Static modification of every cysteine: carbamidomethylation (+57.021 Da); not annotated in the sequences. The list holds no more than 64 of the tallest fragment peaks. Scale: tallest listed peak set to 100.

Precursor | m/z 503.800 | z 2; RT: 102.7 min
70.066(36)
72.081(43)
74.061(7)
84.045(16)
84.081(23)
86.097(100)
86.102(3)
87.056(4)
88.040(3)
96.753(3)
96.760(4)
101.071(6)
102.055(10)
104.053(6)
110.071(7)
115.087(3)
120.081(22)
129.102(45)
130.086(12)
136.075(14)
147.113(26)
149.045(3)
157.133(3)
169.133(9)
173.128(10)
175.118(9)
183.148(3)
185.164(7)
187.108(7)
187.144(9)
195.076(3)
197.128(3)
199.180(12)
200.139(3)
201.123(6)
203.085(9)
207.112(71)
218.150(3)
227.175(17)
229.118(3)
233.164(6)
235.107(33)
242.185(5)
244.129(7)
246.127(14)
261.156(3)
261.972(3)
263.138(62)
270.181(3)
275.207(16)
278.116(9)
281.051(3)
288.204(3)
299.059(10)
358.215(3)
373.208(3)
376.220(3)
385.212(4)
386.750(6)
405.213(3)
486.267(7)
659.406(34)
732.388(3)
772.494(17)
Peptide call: SFIGVIDKK [99%]
Mods: none
Elemental formula: C47H79N11O13
Theoretical neutral mass: 1005.5859 Da
Backbone bonds with an ion: 5 of 8
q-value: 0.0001
Residues the ladder does not order: S1-F2, V5-D7
Ions assigned: 72.081: immonium V, 84.081: immonium K-NH3, 86.097: immonium L/I, 88.040: immonium D, 120.081: immonium F, 129.102: y1-H2O, 130.086: y1-NH3, 147.113: y1, 201.123: int. ID-CO, 207.112: a2, 229.118: int. ID, 235.107: b2, 244.129: int. DK, 270.181: int. IGV, 275.207: y2, 373.208: y3-NH3, 386.750: y7++, 405.213: b4, 486.267: b5-H2O, 659.406: y6, 732.388: b7, 772.494: y7

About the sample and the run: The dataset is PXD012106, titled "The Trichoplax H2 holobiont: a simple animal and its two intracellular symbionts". Sample source (organism): Trichoplax sp. H2. Proteins were proteolysed with trypsin. Instrument and fragmentation method: Q Exactive, HCD.